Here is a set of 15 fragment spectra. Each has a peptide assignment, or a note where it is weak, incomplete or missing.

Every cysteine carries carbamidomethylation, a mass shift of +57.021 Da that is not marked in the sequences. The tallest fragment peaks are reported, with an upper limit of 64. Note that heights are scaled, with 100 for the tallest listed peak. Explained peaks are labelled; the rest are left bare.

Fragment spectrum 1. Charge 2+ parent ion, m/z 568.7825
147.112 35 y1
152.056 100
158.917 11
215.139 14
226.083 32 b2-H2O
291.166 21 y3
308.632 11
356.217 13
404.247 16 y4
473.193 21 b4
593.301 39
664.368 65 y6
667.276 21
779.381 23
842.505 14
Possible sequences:
- [+42.0106]-SNQTPYIGSK: 90%
Modified residues: acetylation on the N-terminus; Mass error: -0.4 ppm; Explained intensity: 43%

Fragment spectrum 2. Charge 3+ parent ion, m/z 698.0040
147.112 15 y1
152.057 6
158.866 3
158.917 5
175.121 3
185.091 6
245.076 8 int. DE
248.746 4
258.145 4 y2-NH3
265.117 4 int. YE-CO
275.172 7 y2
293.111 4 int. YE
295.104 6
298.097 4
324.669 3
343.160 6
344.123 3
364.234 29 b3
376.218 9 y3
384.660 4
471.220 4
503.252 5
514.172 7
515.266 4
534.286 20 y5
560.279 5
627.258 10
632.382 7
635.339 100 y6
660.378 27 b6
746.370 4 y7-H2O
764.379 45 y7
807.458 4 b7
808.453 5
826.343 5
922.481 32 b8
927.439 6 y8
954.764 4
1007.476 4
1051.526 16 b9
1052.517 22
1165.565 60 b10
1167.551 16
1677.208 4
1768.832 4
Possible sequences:
- LIHPQAFDENYETGTTQK: 99%
Modified residues: none; Mass error: -0.3 ppm; Explained intensity: 71%

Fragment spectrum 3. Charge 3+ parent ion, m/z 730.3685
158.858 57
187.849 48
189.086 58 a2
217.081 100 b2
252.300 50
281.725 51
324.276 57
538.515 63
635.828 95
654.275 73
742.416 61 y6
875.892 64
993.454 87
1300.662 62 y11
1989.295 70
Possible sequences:
- SEMTLVVEQSNTQPTIHFK: 60%

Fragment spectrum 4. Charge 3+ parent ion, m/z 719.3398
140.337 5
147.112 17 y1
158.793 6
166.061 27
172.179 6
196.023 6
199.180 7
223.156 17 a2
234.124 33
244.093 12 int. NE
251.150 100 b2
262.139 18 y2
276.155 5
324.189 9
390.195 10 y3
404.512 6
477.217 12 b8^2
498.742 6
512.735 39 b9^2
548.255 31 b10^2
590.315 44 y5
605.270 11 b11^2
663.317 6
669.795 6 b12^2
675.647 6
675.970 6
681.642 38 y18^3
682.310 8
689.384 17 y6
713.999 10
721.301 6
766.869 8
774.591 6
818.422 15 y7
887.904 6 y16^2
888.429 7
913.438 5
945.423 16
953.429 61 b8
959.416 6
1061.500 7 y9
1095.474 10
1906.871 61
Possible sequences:
- LHMDRNEGAANEEVSLQDK: 99%
Modified residues: none; Mass error: +0.5 ppm; Explained intensity: 62%

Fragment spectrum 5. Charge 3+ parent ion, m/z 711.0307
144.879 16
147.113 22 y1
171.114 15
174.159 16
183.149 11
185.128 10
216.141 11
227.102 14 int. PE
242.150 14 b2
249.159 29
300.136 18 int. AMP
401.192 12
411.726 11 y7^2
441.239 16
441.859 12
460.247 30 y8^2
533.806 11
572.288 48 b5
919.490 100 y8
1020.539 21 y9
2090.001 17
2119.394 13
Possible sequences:
- IQQAMPEAEITPNVFISDK: 90%
Modified residues: none; Mass error: +1.7 ppm; Explained intensity: 59%

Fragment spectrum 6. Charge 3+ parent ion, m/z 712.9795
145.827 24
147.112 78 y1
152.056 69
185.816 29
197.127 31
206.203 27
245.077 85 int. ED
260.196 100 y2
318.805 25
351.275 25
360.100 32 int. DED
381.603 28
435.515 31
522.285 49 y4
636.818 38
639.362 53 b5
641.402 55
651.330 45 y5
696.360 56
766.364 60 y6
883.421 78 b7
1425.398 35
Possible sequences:
- KPWNLEDEDDEDEFDIK: 90%
Modified residues: none; Mass error: -0.2 ppm; Explained intensity: 55%

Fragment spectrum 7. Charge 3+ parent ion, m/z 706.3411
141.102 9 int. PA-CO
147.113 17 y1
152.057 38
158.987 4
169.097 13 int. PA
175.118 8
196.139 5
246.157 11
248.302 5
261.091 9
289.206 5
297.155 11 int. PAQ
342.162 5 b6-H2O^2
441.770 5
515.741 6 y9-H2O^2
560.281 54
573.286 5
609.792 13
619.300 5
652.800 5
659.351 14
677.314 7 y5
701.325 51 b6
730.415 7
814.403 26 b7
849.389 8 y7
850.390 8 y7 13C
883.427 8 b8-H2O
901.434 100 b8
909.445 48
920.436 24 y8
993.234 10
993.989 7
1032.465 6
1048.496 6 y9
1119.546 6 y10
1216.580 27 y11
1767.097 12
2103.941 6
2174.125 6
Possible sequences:
- RDAQTELSPAQAATHDFMK: 99%
Modified residues: none; Mass error: +0.3 ppm; Explained intensity: 53%

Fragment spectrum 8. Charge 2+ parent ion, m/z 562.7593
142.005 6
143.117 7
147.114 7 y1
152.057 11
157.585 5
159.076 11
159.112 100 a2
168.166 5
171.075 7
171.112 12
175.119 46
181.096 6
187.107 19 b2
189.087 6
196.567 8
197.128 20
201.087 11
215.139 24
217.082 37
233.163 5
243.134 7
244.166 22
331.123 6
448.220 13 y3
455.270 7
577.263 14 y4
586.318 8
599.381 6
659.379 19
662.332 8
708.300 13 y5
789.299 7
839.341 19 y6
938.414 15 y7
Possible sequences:
- SVVMMEWDK: 99%
Modified residues: none; Mass error: -0.1 ppm; Explained intensity: 38%

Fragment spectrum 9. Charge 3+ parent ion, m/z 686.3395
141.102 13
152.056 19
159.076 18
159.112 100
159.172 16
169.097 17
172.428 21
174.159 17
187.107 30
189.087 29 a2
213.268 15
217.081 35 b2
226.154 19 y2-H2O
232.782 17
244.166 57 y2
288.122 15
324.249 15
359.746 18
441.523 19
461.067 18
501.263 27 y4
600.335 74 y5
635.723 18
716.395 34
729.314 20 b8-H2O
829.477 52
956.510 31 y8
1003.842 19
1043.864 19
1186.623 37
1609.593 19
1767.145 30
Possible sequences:
- SESEATAAPASVEQVVEQPK: 90%
Modified residues: none; Mass error: +0.3 ppm; Explained intensity: 33%

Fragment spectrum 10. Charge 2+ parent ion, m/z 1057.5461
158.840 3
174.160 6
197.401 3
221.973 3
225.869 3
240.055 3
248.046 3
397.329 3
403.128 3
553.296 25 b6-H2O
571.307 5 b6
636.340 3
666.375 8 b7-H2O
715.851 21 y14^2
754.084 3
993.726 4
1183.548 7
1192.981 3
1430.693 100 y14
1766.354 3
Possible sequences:
- GTLDALLPPSASESDEALVTK: 60%

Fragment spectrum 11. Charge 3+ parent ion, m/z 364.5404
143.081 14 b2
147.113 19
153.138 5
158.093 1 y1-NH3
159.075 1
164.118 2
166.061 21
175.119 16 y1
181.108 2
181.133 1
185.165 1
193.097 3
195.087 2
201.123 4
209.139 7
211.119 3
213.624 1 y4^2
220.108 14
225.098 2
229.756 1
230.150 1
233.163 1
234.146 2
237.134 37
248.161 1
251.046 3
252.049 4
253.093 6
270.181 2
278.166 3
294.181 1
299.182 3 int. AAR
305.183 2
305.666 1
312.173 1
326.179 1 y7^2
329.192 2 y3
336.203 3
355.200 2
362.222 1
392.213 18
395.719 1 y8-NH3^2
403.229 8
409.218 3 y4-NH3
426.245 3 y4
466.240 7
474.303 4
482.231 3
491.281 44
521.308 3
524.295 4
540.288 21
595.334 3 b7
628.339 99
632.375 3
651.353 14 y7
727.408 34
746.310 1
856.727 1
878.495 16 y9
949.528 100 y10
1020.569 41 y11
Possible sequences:
- AAAARPGAPGPR: 80%

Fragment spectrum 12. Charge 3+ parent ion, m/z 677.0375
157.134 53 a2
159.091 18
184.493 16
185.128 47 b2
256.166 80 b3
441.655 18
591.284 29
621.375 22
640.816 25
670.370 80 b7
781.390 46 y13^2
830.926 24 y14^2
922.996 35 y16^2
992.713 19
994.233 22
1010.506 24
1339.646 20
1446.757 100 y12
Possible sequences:
- ALALVDSRPPIEESQLYK: 90%
Modified residues: none; Mass error: +0.7 ppm; Explained intensity: 69%

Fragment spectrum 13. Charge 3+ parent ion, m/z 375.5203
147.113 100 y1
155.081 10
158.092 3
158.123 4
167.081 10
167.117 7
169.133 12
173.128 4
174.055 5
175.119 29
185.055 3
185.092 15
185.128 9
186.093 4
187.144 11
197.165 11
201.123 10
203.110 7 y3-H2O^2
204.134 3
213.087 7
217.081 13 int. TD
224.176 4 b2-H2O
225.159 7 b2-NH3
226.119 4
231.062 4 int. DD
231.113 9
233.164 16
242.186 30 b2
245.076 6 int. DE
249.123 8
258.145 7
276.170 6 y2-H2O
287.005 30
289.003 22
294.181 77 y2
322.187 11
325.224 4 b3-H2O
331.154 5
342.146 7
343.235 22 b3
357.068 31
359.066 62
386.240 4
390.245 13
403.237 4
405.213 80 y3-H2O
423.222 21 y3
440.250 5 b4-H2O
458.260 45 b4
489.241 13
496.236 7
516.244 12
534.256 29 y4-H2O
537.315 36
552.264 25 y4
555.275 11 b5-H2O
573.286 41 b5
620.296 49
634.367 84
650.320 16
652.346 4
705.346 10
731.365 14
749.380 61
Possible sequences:
- KLTDDEEFK: 99%
Modified residues: none; Mass error: -0.6 ppm; Explained intensity: 43%

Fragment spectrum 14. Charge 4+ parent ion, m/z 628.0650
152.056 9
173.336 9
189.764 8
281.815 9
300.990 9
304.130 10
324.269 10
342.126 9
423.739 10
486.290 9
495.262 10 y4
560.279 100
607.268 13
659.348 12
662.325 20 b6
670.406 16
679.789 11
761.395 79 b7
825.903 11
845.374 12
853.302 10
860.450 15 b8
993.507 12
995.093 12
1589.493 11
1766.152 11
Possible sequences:
- SRGDFVVVPEDLLEQACVANYK: 60%

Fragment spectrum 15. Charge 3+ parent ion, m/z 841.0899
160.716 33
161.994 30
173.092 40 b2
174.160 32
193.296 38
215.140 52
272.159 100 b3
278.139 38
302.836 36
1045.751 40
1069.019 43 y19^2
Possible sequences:
- TAVIEGLHSSLTDLHVDEQDSVR: 60%

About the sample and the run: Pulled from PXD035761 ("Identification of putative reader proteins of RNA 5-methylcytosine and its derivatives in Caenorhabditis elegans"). The sample originates from Caenorhabditis elegans. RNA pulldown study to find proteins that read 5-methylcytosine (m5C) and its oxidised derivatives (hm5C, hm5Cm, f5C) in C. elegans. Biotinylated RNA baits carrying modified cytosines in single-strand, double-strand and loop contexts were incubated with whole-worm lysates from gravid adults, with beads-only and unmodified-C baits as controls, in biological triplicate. Digestion enzyme: trypsin. The mass spectrometer used for acquisition was Q Exactive. Fragment m/z values are singly charged equivalents where a charge could be assigned, and as recorded otherwise.